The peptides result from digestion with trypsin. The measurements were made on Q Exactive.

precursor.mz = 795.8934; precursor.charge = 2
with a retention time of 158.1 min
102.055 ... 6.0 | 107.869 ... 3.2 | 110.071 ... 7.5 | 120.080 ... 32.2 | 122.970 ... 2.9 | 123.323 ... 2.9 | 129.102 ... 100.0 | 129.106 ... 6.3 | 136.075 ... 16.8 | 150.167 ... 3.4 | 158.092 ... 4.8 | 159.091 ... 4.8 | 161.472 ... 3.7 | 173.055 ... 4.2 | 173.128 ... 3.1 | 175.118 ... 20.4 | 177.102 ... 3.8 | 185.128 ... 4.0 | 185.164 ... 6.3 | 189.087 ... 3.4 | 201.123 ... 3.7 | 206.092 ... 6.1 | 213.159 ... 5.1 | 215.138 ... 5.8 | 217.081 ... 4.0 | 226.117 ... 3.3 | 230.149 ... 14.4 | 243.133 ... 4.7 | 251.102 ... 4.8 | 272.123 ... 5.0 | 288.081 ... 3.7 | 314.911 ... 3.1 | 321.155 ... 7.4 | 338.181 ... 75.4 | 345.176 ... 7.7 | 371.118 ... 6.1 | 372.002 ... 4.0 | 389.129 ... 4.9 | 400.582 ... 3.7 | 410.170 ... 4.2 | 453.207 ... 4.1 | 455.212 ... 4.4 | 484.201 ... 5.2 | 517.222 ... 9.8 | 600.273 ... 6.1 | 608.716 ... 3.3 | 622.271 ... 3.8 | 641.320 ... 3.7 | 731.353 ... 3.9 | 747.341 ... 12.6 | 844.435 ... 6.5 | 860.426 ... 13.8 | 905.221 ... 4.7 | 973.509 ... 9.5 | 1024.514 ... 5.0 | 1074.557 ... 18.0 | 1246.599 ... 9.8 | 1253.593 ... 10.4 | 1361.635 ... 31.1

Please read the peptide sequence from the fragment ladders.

Precursor record: m/z 795.8934 | charge 2+ | neutral mass 1589.772 Da.

y ladder from the C-terminus, baseline water + proton = 19.018:
y1 175.118: +156.100 = R
y2 338.181: +163.063 = Y
y3 453.207: +115.026 = D
y4 600.273: +147.066 = F
y5 747.341: +147.068 = F
y6 860.426: +113.085 = L/I
y7 973.509: +113.083 = L/I
y8 1074.557: +101.048 = T
y10 1246.599: +172.042 = a gap that fits D + G (order open)
y11 1361.635: +115.036 = D
From the end of the y ladder to the whole peptide (MH+): 229.14 = a gap that fits K + T (order open)

b ladder from the N-terminus, baseline proton = 1.007:
b2 230.149: +229.142 = a gap that fits K + T (order open)
b3 345.176: +115.027 = D
b5 517.222: +172.046 = a gap that fits D + G (order open)
b7 731.353: +214.131 = a gap that fits L/I + T (order open)
b8 844.435: +113.082 = L/I
b 1253.593: +409.158 = a stretch that the mass alone does not identify
MH+ - H2O - last b ion: 319.18 = a gap that fits R + Y (order open)

Result: [229.142 Da]D[172.046 Da]TLLFFDYR, incomplete where a mass is shown. Mass does not tell L from I, so L stands for either.

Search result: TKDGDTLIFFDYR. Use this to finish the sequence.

The gap of 229.142 is TK, calculated 229.143.
The gap of 172.046 is GD, calculated 172.048.
The peptide's calculated mass is 1589.773 Da.

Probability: 0.99
Fragment ions: 175.118 y1 | 338.181 y2 | 453.207 y3 | 600.273 y4 | 747.341 y5 | 860.426 y6 | 973.509 y7 | 1074.557 y8 | 1246.599 y10 | 1361.635 y11 | 230.149 b2 | 345.176 b3 | 517.222 b5 | 731.353 b7 | 844.435 b8 | 1253.593 b11 | 158.092 y1-NH3 | 321.155 y2-NH3 | 173.055 DG internal | 189.087 DT-CO internal | 215.138 TL internal | 217.081 DT internal | 288.081 DGD internal | 389.129 DGDT internal | 410.170 FFD internal | 120.080 imm. F | 136.075 imm. Y